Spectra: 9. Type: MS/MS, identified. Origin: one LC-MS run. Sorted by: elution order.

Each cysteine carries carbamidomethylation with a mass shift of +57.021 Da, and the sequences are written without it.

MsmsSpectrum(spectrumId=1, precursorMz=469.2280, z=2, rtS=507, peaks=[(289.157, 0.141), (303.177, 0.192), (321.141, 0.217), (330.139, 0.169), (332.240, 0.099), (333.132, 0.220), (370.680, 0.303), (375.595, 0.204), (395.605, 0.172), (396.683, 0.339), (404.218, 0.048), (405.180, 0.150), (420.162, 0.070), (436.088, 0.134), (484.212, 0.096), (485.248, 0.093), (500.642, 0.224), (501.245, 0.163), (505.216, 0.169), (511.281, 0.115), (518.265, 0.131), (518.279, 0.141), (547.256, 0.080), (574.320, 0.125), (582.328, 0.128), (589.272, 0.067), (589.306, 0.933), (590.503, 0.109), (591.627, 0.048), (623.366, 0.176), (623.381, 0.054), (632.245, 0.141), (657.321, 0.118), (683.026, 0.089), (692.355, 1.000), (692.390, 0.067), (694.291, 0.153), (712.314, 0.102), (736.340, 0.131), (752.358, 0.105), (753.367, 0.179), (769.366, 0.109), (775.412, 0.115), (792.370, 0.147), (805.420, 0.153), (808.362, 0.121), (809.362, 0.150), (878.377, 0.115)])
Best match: ANYANTQR
Estimated confidence: high, 99%
Close rivals: none
Modifications: none | Matched intensity: 19% | Backbone bonds with an ion: 5 of 7 | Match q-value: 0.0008
Peak labels:
  303.177 y2
  404.218 y3
  501.245 y4-NH3
  518.265 y4
  589.306 y5
  752.358 y6

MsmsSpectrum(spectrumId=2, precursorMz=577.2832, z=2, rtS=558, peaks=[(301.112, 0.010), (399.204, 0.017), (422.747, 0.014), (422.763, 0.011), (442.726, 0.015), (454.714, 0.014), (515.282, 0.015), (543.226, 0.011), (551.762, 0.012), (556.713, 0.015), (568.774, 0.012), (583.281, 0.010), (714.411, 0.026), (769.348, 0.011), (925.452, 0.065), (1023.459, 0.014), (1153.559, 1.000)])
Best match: IDRGEGSTYR
Estimated confidence: fairly high, 90%
Close rivals: none
Modifications: none | Matched intensity: 89% | Backbone bonds with an ion: 3 of 9 | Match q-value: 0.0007
Peak labels:
  454.714 y8-NH3²⁺
  568.774 precursor-NH3²⁺
  583.281 y5
  769.348 y7
  925.452 y8
  1023.459 y9-NH3
  1153.559 precursor

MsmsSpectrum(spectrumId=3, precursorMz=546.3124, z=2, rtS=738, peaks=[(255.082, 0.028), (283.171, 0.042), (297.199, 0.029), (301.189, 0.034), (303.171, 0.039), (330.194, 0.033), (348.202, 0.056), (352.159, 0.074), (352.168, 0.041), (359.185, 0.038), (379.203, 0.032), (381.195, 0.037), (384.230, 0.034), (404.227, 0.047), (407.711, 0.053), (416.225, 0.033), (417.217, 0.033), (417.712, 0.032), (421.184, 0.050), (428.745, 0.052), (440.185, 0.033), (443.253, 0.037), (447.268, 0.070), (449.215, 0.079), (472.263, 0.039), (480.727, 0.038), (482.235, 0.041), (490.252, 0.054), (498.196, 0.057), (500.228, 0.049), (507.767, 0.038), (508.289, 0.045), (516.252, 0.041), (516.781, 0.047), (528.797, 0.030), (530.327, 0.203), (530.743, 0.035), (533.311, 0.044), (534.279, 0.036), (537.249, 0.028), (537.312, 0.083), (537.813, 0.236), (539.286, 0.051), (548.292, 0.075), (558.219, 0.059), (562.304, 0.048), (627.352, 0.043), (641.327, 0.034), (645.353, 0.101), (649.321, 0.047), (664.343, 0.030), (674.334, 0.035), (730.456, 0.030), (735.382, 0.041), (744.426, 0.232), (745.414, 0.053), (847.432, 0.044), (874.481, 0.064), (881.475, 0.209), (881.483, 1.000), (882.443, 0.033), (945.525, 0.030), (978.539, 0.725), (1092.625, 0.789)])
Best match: IPHVDSPKAK
Estimated confidence: high, 99%
Close rivals: none
Modifications: none | Matched intensity: 49% | Backbone bonds with an ion: 8 of 9 | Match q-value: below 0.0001
Peak labels:
  330.194 b3-H2O
  348.202 b3
  352.159 int HVD
  428.745 b8-H2O²⁺
  447.268 b4
  449.215 int PHVD
  530.327 y5
  537.312 precursor-H2O²⁺
  562.304 b5
  627.352 y6-H2O
  645.353 y6
  649.321 b6
  744.426 y7
  874.481 b8
  881.483 y8
  945.525 b9
  978.539 y9

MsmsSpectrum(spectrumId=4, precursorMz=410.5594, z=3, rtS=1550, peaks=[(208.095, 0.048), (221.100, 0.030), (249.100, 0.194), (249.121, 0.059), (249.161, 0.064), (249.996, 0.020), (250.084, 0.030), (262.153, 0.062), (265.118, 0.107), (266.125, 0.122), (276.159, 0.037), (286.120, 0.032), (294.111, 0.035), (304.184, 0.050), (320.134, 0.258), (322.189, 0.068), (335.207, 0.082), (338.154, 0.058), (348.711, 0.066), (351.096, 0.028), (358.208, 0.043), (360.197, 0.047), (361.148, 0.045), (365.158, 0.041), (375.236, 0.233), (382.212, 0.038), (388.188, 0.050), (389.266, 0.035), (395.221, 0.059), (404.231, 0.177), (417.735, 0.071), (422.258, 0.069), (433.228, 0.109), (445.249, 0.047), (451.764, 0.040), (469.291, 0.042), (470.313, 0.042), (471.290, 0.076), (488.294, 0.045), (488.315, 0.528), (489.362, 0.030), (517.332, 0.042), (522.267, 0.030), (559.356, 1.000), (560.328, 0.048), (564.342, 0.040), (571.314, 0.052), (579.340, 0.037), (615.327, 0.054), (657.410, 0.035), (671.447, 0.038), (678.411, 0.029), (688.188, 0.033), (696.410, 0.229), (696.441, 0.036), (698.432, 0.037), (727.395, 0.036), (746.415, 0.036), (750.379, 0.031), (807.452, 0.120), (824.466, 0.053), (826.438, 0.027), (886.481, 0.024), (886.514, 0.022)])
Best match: EYIQHALLSR
Estimated confidence: high, 99%
Close rivals: none
Modifications: none | Matched intensity: 56% | Backbone bonds with an ion: 7 of 9 | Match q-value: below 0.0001
Peak labels:
  262.153 y2
  265.118 a2
  266.125 int QH
  322.189 int HAL
  348.711 y6²⁺
  358.208 y3-NH3
  375.236 y3
  388.188 b3-H2O
  404.231 y7-NH3²⁺
  469.291 y8²⁺
  470.313 y4-H2O
  471.290 y4-NH3
  488.315 y4
  559.356 y5
  678.411 y6-H2O
  696.410 y6
  807.452 y7-NH3
  824.466 y7

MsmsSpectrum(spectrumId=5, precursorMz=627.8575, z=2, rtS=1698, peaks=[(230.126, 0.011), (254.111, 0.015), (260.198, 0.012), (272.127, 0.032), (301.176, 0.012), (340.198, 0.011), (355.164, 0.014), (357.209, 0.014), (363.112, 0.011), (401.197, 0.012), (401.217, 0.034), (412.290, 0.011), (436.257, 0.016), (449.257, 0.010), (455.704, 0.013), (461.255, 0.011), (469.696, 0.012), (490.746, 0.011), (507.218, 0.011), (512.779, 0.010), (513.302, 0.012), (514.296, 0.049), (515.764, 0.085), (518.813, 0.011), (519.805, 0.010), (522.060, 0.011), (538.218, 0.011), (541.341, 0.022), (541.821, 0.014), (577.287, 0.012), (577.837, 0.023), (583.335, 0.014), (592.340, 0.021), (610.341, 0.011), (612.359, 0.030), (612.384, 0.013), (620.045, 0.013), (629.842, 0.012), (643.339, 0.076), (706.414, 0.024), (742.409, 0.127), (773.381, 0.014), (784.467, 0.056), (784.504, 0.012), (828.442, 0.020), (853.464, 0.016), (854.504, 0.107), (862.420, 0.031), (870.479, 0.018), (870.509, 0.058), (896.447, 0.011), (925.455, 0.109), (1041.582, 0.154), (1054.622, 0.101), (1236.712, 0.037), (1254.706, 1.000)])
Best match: AEALKVEIPER
Estimated confidence: high, 99%
Close rivals: none
Modifications: none | Matched intensity: 64% | Backbone bonds with an ion: 8 of 10 | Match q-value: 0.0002
Peak labels:
  254.111 b3-H2O
  272.127 b3
  401.217 y3
  412.290 int ALKV
  513.302 b5
  514.296 y4
  518.813 y9-H2O²⁺
  583.335 y10-H2O²⁺
  592.340 y10²⁺
  643.339 y5
  742.409 y6
  853.464 y7-NH3
  854.504 b8
  870.509 y7
  1054.622 y9
  1254.706 precursor

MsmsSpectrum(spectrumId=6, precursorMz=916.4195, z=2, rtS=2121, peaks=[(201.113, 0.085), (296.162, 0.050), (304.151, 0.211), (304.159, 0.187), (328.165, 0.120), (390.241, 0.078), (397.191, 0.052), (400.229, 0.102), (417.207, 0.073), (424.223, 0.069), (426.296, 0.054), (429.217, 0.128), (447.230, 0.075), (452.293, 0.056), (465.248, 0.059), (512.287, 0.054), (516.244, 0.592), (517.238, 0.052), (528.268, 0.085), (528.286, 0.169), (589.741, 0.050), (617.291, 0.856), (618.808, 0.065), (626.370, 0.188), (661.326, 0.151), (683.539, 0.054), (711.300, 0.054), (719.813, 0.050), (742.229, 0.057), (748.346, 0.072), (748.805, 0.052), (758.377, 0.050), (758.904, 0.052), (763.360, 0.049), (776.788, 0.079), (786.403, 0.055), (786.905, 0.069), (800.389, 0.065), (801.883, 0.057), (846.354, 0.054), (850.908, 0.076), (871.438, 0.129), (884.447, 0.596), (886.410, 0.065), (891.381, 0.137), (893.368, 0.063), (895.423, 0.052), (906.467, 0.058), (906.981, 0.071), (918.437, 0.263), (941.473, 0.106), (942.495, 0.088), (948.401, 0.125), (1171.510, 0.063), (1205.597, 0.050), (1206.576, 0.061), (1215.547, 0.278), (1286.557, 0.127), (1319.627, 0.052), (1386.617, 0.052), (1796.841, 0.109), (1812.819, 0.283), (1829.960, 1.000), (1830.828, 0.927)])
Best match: MTLTVDDDGPGLTPDER
Estimated confidence: high, 99%
Close rivals: none
Modifications: none | Matched intensity: 36% | Backbone bonds with an ion: 10 of 16 | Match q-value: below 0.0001
Peak labels:
  304.159 y2
  429.217 b4-H2O
  447.230 b4
  516.244 y4
  528.286 b5-H2O
  617.291 y5
  661.326 b6
  800.389 y15²⁺
  850.908 y16²⁺
  884.447 y8
  891.381 b8
  941.473 y9
  948.401 b9
  1286.557 y12

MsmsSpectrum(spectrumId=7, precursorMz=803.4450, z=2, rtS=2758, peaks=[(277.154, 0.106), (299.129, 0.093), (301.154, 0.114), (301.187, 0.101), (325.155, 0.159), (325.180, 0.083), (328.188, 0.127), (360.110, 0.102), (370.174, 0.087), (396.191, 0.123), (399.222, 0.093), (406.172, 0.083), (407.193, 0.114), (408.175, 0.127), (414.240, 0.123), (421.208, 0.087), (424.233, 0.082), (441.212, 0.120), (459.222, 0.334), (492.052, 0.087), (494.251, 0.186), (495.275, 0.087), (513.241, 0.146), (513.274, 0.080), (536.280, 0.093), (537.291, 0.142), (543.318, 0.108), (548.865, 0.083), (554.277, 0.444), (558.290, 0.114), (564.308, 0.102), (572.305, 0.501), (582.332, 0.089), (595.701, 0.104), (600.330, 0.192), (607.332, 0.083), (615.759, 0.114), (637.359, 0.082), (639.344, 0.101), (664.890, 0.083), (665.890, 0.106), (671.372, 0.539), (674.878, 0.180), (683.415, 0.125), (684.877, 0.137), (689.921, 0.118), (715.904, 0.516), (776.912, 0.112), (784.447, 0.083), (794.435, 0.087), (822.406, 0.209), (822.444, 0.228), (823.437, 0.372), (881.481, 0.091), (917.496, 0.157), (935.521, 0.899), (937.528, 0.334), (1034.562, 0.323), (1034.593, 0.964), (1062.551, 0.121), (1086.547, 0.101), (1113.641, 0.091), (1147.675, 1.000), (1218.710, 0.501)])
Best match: ASTQALVLNTLAFEK
Estimated confidence: fairly high, 90%
Close rivals: none
Modifications: none | Matched intensity: 48% | Backbone bonds with an ion: 5 of 14 | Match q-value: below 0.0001
Peak labels:
  301.154 int TQA
  370.174 b4-H2O
  441.212 b5-H2O
  459.222 b5
  572.305 b6
  664.890 y12-H2O²⁺
  671.372 b7
  715.904 y13-NH3²⁺
  784.447 b8
  794.435 precursor-H2O²⁺
  822.444 y7
  881.481 b9-NH3
  935.521 y8
  1034.593 y9
  1147.675 y10
  1218.710 y11

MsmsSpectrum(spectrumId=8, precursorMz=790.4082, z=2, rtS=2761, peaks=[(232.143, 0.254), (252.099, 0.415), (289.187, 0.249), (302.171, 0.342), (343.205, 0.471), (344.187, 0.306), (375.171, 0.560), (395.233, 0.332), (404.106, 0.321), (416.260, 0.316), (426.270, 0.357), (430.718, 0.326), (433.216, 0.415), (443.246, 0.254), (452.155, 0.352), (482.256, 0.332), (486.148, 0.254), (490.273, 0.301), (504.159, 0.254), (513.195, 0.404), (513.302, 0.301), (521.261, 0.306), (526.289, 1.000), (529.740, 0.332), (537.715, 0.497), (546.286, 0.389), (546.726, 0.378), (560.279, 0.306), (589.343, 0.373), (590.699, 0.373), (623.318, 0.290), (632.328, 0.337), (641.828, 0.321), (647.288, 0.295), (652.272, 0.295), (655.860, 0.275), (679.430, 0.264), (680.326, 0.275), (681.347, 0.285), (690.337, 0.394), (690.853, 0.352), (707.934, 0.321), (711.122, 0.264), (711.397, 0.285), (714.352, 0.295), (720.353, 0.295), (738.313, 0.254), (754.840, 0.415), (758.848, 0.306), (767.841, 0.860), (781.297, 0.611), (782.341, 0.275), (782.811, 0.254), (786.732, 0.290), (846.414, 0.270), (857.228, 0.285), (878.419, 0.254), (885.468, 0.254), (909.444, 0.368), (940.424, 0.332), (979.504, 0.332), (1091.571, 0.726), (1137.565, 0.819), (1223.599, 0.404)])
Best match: LSLETGAGDFFVPAR
Estimated confidence: fairly high, 90%
Close rivals: none
Modifications: none | Matched intensity: 18% | Backbone bonds with an ion: 5 of 14 | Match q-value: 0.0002
Peak labels:
  343.205 y3
  443.246 b4
  526.289 b5-H2O
  560.279 y11-H2O²⁺
  589.343 y5
  681.347 y13-H2O²⁺
  690.337 y13²⁺
  979.504 y9
  1137.565 y11

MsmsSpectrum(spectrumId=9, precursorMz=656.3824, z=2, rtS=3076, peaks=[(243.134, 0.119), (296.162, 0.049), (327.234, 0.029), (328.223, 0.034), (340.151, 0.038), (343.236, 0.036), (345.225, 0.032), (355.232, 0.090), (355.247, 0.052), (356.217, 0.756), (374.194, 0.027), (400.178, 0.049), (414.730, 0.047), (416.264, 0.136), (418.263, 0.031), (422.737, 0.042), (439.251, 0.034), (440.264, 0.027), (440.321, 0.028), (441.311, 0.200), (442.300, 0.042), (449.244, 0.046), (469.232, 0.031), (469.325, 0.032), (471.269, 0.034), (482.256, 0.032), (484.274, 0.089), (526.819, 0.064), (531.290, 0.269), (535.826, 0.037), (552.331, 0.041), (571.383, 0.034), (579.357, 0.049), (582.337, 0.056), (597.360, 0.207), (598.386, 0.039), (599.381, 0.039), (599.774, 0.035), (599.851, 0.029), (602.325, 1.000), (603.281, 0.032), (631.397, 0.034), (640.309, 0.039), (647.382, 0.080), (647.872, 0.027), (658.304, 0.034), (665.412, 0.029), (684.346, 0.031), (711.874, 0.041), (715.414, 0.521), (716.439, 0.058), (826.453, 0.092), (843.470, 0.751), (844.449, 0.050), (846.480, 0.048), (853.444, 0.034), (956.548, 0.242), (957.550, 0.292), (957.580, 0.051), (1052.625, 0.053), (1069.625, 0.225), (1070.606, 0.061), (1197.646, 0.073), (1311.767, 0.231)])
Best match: LELLQIADAVAR
Estimated confidence: high, 99%
Close rivals: none
Modifications: none | Matched intensity: 74% | Backbone bonds with an ion: 9 of 11 | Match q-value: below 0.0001
Peak labels:
  243.134 b2
  328.223 a3
  345.225 y3
  355.232 int LLQ
  356.217 b3
  416.264 y4
  484.274 int ELLQ
  531.290 y5
  579.357 b5-H2O
  597.360 b5
  599.851 y11²⁺
  602.325 y6
  647.382 precursor-H2O²⁺
  647.872 precursor-NH3²⁺
  715.414 y7
  826.453 y8-NH3
  843.470 y8
  956.548 y9
  957.550 y9 13C
  1052.625 y10-NH3
  1069.625 y10
  1311.767 precursor

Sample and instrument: Biological source: Caulobacter vibrioides NA1000. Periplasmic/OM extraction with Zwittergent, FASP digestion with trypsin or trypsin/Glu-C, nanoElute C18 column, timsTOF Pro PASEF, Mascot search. Protease for the digest: trypsin. The peptides were measured on timsTOF Pro.